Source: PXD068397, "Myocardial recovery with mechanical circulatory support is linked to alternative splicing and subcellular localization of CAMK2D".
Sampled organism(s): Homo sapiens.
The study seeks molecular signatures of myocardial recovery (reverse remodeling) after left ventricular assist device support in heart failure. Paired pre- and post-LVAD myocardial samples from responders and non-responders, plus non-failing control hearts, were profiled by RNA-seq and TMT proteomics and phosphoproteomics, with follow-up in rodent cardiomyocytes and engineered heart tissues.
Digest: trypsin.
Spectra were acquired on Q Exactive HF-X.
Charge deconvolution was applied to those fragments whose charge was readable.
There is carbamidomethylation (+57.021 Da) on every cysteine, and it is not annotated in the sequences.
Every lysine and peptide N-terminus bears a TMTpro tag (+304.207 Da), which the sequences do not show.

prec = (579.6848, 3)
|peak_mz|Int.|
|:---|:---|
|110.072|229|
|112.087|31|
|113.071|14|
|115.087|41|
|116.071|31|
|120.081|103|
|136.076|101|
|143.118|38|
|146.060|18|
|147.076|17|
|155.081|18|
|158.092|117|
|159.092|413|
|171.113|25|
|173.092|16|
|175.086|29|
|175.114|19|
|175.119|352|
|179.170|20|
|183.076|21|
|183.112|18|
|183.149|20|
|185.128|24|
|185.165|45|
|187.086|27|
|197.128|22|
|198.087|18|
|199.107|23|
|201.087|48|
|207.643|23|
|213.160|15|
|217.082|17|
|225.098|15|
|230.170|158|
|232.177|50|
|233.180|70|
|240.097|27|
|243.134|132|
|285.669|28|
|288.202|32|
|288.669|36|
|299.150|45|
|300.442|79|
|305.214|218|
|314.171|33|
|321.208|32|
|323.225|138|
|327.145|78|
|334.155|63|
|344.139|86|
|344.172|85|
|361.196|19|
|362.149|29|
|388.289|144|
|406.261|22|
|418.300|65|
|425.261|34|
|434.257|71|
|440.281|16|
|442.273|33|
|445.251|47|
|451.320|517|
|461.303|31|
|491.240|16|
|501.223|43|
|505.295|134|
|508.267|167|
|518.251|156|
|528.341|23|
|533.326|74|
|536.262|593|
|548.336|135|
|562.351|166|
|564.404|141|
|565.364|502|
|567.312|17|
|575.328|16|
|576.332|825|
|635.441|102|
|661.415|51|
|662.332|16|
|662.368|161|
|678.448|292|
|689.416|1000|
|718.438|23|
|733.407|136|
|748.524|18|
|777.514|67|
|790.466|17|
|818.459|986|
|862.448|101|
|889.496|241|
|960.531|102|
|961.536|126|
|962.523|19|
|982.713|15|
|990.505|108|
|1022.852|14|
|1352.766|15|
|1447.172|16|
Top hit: EAALEAAVLNK (prob. 0.99)
Modifications: only the fixed ones
Elemental formula: C65[13C]14H135N15[15N]4O23
Intensity explained: 51%
Bonds covered: 10 of 10
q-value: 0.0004
Organism: Homo sapiens
Observed mass: 1736.033 Da
Assignments: AV-CO internal (143.118); AV internal (171.113); EA-CO internal (173.092); EA-H2O internal (183.076); AL internal (185.128); VL-CO internal (185.165); EA internal (201.087); VL internal (213.160); LE internal (243.134); cleaved tag (305.214); ALE internal (314.171); a1 (406.261); b1 (434.257); y1 (451.320); b2 (505.295); a3 (548.336); y2 (565.364); b3 (576.332); y3-NH3 (661.415); y3 (678.448); b4 (689.416); y4 (777.514); a5 (790.466); b5 (818.459); b6 (889.496); b7 (960.531)